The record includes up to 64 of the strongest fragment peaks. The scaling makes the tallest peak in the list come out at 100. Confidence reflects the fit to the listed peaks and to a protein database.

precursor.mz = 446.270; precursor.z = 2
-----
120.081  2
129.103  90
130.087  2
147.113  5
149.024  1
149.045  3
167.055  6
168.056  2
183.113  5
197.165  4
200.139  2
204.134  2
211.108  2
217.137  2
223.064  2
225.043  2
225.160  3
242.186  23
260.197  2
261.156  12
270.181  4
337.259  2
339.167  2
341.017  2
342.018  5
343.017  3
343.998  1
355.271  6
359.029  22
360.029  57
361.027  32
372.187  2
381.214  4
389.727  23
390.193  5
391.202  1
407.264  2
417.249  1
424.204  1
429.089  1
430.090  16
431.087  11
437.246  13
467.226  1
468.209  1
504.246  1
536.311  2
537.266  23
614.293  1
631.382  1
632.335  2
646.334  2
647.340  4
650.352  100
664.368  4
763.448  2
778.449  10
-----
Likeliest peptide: LKNFKNK [0.50] or LKEIFNK [0.40]
Another sequence also explains some of the peaks.
Identified fragments under the best match:
-----
120.081  2 "Imm-F"
129.103  90 "?"
130.087  2 "y1-NH3"
147.113  5 "y1"
149.024  1 "?"
149.045  3 "?"
167.055  6 "?"
168.056  2 "?"
183.113  5 "?"
197.165  4 "?"
200.139  2 "?"
204.134  2 "?"
211.108  2 "?"
217.137  2 "?"
223.064  2 "?"
225.043  2 "?"
225.160  3 "b2-NH3"
242.186  23 "b2"
260.197  2 "?"
261.156  12 "y2"
270.181  4 "?"
337.259  2 "?"
339.167  2 "?"
341.017  2 "?"
342.018  5 "?"
343.017  3 "?"
343.998  1 "?"
355.271  6 "?"
359.029  22 "?"
360.029  57 "?"
361.027  32 "?"
372.187  2 "?"
381.214  4 "y6-NH3 2+"
389.727  23 "y6 2+"
390.193  5 "?"
391.202  1 "?"
407.264  2 "?"
417.249  1 "?"
424.204  1 "?"
429.089  1 "?"
430.090  16 "?"
431.087  11 "?"
437.246  13 "?"
467.226  1 "?"
468.209  1 "?"
504.246  1 "?"
536.311  2 "y4"
537.266  23 "?"
614.293  1 "?"
631.382  1 "b5"
632.335  2 "?"
646.334  2 "?"
647.340  4 "?"
650.352  100 "y5"
664.368  4 "?"
763.448  2 "?"
778.449  10 "y6"
-----

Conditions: The sample was taken from Homo sapiens. The sample was digested using trypsin. Peptide fragmentation: HCD.